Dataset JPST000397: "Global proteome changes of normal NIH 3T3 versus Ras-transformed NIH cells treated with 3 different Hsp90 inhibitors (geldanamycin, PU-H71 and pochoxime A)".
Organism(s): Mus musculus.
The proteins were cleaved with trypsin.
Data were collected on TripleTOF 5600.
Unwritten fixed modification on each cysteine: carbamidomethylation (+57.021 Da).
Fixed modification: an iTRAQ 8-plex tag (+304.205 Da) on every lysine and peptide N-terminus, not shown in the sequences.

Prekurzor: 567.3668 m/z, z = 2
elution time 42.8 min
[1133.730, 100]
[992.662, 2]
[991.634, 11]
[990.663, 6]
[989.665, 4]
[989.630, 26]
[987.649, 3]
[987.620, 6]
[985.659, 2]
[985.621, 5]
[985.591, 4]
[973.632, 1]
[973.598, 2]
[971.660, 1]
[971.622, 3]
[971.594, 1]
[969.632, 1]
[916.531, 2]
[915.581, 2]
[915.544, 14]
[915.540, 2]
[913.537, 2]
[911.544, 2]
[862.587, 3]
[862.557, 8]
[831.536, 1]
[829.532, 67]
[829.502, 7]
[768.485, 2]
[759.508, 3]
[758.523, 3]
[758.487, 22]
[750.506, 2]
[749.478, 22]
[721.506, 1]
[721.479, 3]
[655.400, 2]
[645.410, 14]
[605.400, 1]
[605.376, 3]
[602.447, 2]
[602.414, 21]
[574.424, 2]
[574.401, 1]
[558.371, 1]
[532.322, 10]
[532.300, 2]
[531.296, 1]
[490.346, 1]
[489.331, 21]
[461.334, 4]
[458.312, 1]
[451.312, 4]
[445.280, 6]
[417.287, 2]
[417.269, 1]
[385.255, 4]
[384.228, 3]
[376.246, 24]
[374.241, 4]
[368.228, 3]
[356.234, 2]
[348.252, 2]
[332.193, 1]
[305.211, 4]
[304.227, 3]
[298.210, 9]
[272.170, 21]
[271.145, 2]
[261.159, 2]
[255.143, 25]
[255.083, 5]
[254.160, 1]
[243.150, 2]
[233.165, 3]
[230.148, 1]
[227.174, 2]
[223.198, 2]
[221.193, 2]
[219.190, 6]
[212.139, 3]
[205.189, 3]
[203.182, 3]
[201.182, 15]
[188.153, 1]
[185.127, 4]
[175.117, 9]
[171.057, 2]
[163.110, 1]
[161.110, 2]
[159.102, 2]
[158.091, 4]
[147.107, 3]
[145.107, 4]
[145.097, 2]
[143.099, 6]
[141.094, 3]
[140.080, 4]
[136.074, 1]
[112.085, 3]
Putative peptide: ALLFIPR [0.95]
Modifications: only the fixed ones; Molecular formula: C48[13C]7H92N13[15N]O11; Error: -7.5 ppm; Cleavages seen: 6 of 6; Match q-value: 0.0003; Precursor neutral mass: 1132.719 Da
Assigned peaks:
112.085,R-NH3 immonium
158.091,y1-NH3
175.117,y1
254.160,y2-H2O
255.143,y2-NH3
272.170,y2
305.211,intact tag
348.252,a1
368.228,y3-NH3
374.241,LLF internal
376.246,b1
385.255,y3
461.334,a2
489.331,b2
532.322,y4
558.371,prec-H2O++
574.424,a3
602.414,b3
645.410,y5
749.478,b4
758.487,y6
862.557,b5
1133.730,prec